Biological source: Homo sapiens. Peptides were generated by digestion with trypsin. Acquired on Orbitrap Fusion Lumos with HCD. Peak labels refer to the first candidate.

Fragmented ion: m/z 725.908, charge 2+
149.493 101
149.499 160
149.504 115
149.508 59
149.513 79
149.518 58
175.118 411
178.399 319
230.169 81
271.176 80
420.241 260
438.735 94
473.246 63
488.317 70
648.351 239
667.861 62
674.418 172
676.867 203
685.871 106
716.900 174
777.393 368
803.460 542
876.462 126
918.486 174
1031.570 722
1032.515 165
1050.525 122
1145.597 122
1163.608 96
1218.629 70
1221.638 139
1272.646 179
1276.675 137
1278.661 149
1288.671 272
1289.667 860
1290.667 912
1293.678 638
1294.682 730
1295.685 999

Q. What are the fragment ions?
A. y(1) +R = 175.12, y(4) +SLL = 488.32, y(6) +VS = 674.42, y(7) +E = 803.46, y(8) +D = 918.49, y(9) +I = 1031.57, b(1) +[TMTpro]-D = 420.24, b(3) +ID = 648.35, b(4) +E = 777.39, b(5) +V = 876.46, b(7) +SS = 1050.53, b(8) +L = 1163.61, y(2)-NH3 = 271.18, b(7)-H2O = 1032.52, b(8)-H2O = 1145.60, precursor-H2O 2+ = 716.90

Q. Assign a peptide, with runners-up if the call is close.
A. [TMTpro]-DIDEVSSLLR
Confidence: secure
Other candidates: nothing close

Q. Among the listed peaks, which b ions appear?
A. b1, b3, b4, b5, b7 and b8.

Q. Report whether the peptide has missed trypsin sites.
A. Zero missed sites.